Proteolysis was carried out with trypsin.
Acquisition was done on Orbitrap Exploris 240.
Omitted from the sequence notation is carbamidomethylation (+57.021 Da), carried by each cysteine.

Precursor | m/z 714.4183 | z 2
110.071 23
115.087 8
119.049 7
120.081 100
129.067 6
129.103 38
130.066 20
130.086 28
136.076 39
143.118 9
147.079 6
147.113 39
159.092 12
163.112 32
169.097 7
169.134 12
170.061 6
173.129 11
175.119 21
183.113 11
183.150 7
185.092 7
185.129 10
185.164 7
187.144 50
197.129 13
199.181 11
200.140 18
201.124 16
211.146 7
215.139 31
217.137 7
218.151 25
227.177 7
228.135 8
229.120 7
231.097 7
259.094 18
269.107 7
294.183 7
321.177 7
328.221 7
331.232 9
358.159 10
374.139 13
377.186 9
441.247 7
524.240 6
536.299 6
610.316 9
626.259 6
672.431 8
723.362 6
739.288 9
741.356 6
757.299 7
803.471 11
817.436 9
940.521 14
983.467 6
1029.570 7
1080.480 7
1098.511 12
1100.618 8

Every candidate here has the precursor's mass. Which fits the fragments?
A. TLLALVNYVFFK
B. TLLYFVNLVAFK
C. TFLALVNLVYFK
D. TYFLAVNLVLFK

Candidate A. Counting the matched b and y ions gives 8 for A, 5 for B, 2 for C and 2 for D.

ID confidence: 0.99
Fragment assignments: 147.113 [y1 +K], 294.183 [y2 +F], 441.247 [y3 +F], 817.436 [y6 +NYV], 1029.570 [y8 +LV], 1100.618 [y9 +A], 215.139 [b2 +TL], 328.221 [b3 +L], 129.103 [y1-H2O], 130.086 [y1-NH3], 197.129 [b2-H2O], 187.144 [a2], 120.081 [immonium F], 136.076 [immonium Y]